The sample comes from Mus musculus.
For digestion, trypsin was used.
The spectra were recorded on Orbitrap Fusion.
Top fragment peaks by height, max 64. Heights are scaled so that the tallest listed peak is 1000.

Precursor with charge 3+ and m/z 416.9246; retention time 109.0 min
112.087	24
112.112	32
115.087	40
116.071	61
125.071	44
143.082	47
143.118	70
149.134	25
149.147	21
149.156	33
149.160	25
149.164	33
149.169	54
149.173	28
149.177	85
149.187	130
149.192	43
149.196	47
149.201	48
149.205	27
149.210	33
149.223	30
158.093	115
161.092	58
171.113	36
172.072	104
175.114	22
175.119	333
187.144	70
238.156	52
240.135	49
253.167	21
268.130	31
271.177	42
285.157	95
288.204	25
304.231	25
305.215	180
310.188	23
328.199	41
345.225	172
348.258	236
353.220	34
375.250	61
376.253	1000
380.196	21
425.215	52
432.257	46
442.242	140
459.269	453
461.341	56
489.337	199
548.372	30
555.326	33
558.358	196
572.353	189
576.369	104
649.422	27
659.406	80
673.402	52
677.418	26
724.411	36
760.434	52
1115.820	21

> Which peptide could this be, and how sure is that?
1. [TMTpro]-AISTLNGLR, 0.99

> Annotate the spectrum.
  376.253 b1
  459.269 y4
  175.119 y1
  348.258 a1
  489.337 b2
  558.358 b3-H2O
  572.353 y5
  305.215 cleaved tag
  345.225 y3
  442.242 y4-NH3
  158.093 y1-NH3
  172.072 internal NG
  576.369 b3
  285.157 internal LNG
  659.406 b4-H2O
  143.118 internal GL-CO
  461.341 a2
  673.402 y6
  760.434 y7
  271.177 y2-NH3
  328.199 y3-NH3
  171.113 internal GL
  555.326 y5-NH3
  548.372 a3
  649.422 a4
  677.418 b4
  288.204 y2
  112.087 imm R-NH3